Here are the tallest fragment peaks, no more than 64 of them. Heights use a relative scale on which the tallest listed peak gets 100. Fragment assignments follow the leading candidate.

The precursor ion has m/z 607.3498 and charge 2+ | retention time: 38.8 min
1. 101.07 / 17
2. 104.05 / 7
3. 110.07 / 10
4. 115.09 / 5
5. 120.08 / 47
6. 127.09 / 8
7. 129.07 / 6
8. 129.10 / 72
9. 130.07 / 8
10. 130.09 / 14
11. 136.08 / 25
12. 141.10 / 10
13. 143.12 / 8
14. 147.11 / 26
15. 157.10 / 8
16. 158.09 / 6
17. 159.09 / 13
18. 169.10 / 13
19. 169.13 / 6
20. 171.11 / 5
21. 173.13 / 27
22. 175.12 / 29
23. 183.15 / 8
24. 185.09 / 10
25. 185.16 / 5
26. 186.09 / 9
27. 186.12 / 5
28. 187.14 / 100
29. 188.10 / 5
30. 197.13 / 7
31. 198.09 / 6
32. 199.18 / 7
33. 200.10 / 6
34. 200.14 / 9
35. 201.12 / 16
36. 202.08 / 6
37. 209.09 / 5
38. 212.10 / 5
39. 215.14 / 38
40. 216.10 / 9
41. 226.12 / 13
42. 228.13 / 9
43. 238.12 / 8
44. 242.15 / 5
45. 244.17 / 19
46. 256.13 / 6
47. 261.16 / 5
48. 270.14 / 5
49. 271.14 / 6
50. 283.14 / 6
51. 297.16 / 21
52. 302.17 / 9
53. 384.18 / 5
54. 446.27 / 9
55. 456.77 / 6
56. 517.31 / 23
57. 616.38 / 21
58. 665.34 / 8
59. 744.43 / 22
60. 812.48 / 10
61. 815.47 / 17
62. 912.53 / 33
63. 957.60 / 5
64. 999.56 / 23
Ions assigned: y1 +R (175.12) | y4 +SAL (446.27) | y5 +A (517.31) | y6 +V (616.38) | y7 +Q (744.43) | y8 +A (815.47) | y9 +P (912.53) | y9²⁺ (456.77) | y10 +S (999.56) | b2 +TL (215.14) | b3 +S (302.17) | y1-NH3 (158.09) | b2-H2O (197.13) | a2 (187.14) | int(SPA-H2O) (238.12) | int(SPA) (256.13) | int(PAQ) (297.16) | int(SPAQ) (384.18) | Q immonium (101.07)
Best hit: TLSPAQVASALR (secure)
Mods: none
Molecular formula: C52H92N16O17
Monoisotopic mass: 1212.6826 Da
Precursor error: +2.0 ppm
Bonds covered: 8 of 11
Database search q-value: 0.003
Observed mass: 1212.685 Da

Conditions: Sample organism: Prorocentrum donghaiense. Recorded for this sample: material: cells (field phytoplankton); setting: coastal sea, dinoflagellate bloom area; extract: tryptic peptides, high-pH reversed-phase fraction. Peptides were generated by digestion with trypsin. Fragmentation was carried out by HCD, with Q Exactive HF as the instrument.